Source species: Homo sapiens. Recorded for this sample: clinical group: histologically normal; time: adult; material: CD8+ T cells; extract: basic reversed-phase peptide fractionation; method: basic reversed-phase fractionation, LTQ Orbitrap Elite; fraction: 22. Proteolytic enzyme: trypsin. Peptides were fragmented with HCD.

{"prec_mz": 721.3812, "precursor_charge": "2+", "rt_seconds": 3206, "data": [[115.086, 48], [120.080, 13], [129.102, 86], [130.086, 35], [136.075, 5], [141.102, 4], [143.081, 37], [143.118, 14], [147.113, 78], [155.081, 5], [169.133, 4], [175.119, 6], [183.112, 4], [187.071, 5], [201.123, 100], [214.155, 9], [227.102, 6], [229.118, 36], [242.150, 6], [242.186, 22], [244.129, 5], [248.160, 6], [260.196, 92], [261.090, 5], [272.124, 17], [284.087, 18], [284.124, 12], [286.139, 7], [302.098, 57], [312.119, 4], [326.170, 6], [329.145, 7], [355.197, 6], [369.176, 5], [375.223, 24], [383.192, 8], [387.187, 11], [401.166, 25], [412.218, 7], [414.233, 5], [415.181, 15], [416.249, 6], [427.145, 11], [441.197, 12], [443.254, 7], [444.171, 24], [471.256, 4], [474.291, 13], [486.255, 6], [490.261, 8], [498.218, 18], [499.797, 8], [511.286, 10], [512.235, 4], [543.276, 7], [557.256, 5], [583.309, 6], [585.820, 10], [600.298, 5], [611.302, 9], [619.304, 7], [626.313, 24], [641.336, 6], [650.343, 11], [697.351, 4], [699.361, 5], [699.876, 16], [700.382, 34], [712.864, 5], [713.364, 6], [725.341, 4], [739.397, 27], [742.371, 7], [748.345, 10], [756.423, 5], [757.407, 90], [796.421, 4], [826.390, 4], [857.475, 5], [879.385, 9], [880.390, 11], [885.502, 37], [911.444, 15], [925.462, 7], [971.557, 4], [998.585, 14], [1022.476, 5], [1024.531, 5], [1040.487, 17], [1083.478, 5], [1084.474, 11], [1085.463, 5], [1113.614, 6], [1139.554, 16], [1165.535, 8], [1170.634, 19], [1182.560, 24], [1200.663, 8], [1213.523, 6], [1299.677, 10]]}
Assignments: 260.196 (y2), 757.407 (y7), 129.102 (y1-H2O), 147.113 (y1), 302.098 (internal EGD), 115.086 (a1), 143.081 (b1), 885.502 (y8), 130.086 (y1-NH3), 700.382 (y6), 739.397 (y7-H2O), 375.223 (y3), 444.171 (b4), 1182.560 (b11), 242.186 (y2-H2O), 1170.634 (y11), 284.087 (internal EGD-H2O), 272.124 (b2), 998.585 (y9), 474.291 (y4), 284.124 (internal GPE), 441.197 (internal PEVD), 650.343 (y12++), 585.820 (y11++), 1299.677 (y12), 1165.535 (b11-NH3), 383.192 (internal GPEV), 499.797 (y9++), 286.139 (internal GDL), 742.371 (b7), 412.218 (internal KGPE), 329.145 (b3), 443.254 (y8++), 713.364 (prec-NH3++ iso1), 1113.614 (y10), 641.336 (y12-H2O++), 326.170 (internal PEV), 227.102 (internal PE), 712.864 (prec-NH3++), 155.081 (internal GP), 414.233 (internal GDLK), 187.071 (internal EG), 244.129 (a2), 557.256 (b5), 725.341 (b7-NH3)
Sequence: (+43.01)-VEGDLKGPEVDLK (50%) or (+43.01)-VEGDLKGPEVDIK (50%)
These differ only by I and L, which have the same mass.
Observed mass: 1440.748 Da
Another precursor seems to contribute: DIEGFMEENQTK (2+), giving 229.118 (b2), 248.160 (y2), 415.181 (b4), 490.261 (y4), 619.304 (y5), 748.345 (y6), 879.385 (y7), 1083.478 (y9)